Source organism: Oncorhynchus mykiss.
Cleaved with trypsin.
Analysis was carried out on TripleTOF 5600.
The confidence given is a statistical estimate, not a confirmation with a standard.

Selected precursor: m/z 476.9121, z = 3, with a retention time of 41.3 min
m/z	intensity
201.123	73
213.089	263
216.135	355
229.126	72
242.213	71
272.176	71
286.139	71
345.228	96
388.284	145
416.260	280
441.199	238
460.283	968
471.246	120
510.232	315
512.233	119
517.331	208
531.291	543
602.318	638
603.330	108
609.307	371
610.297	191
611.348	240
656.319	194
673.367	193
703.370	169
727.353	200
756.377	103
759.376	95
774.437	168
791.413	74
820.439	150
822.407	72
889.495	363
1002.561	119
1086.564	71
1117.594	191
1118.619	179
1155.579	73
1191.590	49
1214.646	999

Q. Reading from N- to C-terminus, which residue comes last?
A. R, that is, arginine.

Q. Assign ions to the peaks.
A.
- 345.228: y3 +VAR
- 416.260: y4 +A
- 531.291: y5 +D
- 602.318: y6 +A
- 673.367: y7 +A
- 820.439: y8 +F
- 510.232: b5
- 609.307: b6 +V
- 756.377: b7 +F
- 229.126: y2-NH3
- 471.246: precursor-NH3 3+
- 286.139: DAV internal

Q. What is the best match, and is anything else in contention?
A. HEATAVFAADAVAR, 99%